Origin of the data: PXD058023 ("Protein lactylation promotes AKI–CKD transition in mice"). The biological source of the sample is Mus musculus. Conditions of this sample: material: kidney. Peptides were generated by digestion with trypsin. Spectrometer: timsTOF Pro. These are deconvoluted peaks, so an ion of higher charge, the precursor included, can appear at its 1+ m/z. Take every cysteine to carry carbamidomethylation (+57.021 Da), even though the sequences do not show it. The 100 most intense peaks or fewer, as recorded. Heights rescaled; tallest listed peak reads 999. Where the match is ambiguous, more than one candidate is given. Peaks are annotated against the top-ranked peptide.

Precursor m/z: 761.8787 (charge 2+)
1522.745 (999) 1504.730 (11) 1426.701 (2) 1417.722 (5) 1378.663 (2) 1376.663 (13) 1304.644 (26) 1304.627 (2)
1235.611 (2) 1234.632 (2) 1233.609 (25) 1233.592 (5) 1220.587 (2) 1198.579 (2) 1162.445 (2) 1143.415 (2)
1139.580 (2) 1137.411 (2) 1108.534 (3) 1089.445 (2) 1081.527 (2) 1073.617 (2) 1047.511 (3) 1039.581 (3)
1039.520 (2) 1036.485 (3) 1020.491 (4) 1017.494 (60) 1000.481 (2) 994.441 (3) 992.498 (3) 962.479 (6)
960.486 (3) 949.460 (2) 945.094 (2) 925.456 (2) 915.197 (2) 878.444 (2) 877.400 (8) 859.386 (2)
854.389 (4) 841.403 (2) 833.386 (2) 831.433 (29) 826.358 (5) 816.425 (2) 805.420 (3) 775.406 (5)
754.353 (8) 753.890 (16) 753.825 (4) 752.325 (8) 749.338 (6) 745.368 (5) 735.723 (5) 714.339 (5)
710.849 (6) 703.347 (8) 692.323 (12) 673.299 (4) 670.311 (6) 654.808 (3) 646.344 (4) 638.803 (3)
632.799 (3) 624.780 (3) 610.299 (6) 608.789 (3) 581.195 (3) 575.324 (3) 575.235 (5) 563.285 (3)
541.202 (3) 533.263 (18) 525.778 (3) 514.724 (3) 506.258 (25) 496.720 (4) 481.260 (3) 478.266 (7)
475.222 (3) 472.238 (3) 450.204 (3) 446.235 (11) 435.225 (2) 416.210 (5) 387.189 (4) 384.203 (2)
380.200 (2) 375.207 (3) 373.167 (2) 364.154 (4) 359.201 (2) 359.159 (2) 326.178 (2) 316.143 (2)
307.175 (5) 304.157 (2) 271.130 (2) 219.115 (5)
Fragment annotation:
m/z 304.157: y2+
m/z 446.235: y4+
m/z 533.263: y5+
m/z 646.344: y6+
m/z 831.433: y8+
m/z 1017.494: y10+
m/z 1304.644: y12+
m/z 219.115: b2+
m/z 506.258: b4+
m/z 563.285: b5+
m/z 692.323: b6+
m/z 749.338: b7+
m/z 877.400: b8+
m/z 610.299: b12++
m/z 859.386: b8-H2O+
m/z 478.266: a4+
m/z 1522.745: precursor+
Matches:
* FASK(lac)GEGQLSAAER (prob. 40%)
Measured neutral mass: 1521.743 Da